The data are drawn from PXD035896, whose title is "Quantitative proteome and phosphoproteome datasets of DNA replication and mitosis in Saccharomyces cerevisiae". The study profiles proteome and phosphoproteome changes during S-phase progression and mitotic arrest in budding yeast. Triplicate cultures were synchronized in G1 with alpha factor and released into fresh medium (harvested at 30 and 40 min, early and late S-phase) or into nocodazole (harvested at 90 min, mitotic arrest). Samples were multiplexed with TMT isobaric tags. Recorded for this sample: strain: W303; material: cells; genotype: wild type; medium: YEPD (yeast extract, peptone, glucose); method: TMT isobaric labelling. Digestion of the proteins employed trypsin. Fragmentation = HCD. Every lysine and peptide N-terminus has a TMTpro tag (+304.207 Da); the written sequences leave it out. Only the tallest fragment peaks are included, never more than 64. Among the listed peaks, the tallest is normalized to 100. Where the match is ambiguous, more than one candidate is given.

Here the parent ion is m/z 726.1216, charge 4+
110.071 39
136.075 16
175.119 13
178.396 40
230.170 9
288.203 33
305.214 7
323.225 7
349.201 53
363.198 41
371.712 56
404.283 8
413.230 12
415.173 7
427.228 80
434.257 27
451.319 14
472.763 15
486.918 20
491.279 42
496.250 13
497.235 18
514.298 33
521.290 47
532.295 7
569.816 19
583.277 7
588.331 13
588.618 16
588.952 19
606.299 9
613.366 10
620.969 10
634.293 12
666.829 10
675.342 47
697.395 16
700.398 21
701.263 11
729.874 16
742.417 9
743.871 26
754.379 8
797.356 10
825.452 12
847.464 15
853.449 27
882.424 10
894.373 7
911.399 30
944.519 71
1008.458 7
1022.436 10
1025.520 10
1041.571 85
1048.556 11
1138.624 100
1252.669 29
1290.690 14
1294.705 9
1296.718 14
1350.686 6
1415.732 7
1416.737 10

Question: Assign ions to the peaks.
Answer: 1138.624 -> y(10) | 1041.571 -> y(9) | 427.228 -> b(5)^2+ | 944.519 -> y(8) | 675.342 -> b(10)^2+ | 521.290 -> y(9)^2+ | 491.279 -> b(2) | 363.198 -> b(4)^2+ | 110.071 -> imm. H | 288.203 -> y(2) | 514.298 -> y(4) | 1252.669 -> y(11) | 853.449 -> b(5) | 434.257 -> b(1) | 743.871 -> b(11)^2+ | 700.398 -> y(6) | 569.816 -> y(10)^2+ | 588.952 -> b(13)^3+ M+1 | 497.235 -> internal PIGND | 136.075 -> imm. Y | 588.618 -> b(13)^3+ | 847.464 -> y(7) | 472.763 -> y(8)^2+ | 175.119 -> y(1) | 496.250 -> b(11)^3+ | 588.331 -> b(3) | 825.452 -> a(5) | 634.293 -> internal PIGNDH | 1416.737 -> y(12) M+1 | 882.424 -> b(13)^2+ | 666.829 -> b(10)-NH3^2+ | 620.969 -> b(14)^3+ | 613.366 -> y(5) | 1415.732 -> y(12) | 305.214 -> cleaved tag | 415.173 -> internal HYN | 532.295 -> b(7)^2+

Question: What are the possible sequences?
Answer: EGPHQPIGNDHYNPPPFSVPEIR (99%)

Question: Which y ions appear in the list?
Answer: y1, y2, y4, y5, y6, y7, y8, y9, y10, y11 and y12.

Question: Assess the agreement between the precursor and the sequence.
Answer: The calculated m/z comes out at 726.1205, for an error of +1.5 ppm.